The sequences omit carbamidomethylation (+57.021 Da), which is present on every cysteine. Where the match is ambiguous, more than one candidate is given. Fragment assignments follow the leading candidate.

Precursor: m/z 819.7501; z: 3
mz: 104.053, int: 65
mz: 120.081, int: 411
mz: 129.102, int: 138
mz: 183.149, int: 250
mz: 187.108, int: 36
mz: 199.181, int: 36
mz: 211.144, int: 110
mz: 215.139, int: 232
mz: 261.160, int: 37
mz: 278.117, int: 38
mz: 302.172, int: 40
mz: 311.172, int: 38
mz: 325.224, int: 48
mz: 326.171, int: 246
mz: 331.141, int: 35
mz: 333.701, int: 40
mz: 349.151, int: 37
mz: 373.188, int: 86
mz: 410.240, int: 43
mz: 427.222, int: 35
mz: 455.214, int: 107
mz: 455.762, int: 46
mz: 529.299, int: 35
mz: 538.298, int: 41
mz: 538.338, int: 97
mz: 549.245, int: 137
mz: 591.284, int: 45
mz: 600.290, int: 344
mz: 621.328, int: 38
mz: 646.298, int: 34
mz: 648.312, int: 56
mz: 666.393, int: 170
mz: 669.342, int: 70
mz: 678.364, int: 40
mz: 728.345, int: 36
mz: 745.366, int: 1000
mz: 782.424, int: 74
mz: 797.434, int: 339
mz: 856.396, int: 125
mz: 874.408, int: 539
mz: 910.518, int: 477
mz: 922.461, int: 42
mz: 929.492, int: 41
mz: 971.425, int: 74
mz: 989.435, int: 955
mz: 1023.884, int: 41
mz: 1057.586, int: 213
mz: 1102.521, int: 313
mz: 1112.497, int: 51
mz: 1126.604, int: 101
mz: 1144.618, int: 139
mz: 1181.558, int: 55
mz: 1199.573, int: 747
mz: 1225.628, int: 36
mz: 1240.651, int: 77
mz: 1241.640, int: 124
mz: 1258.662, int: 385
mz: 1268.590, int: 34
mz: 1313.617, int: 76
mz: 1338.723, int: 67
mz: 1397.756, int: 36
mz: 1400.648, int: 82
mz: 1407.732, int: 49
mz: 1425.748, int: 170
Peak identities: y2 at 278.12 | y4 at 549.25 | y5 at 648.31 | y6 at 745.37 | y6^2+ at 373.19 | y7 at 874.41 | y8 at 989.44 | y9 at 1102.52 | y10 at 1199.57 | y10^2+ at 600.29 | y11 at 1313.62 | y12 at 1400.65 | b3 at 325.22 | b5 at 538.34 | b6 at 666.39 | b6^2+ at 333.70 | b7 at 797.43 | b8 at 910.52 | b8^2+ at 455.76 | b9 at 1057.59 | b9^2+ at 529.30 | b10 at 1144.62 | b11 at 1258.66 | b12^2+ at 678.36 | y6-17 at 728.35 | y7-18 at 856.40 | y8-18 at 971.43 | y10-18 at 1181.56 | y10-18^2+ at 591.28 | b5-17^2+ at 261.16 | b10-18 at 1126.60 | b11-18 at 1240.65 | b11-17 at 1241.64 | int. PL-28 at 183.15 | int. PL at 211.14 | int. PVN at 311.17 | int. PLD at 326.17 | int. FSN-18 at 331.14 | int. FSN at 349.15 | int. PVNV at 410.24 | int. PLDE at 455.21 | int. PVNVQ at 538.30 | int. PVNVQM at 669.34 | imm(M) at 104.05 | imm(F) at 120.08
Candidates, best first:
  KPVNVQMLFSNPLDEPVRDCV (prob. 0.99)
Modified residues: only the fixed ones | Mass error: +3.8 ppm | Bond coverage: 15 of 20 | Organism: Homo sapiens | Neutral mass: 2456.228 Da | Residues whose order the peaks leave open: K1-V3, N4-V5, R18-D19, C20-V21

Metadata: Sampled organism(s): Homo sapiens. Fragmentation used: HCD.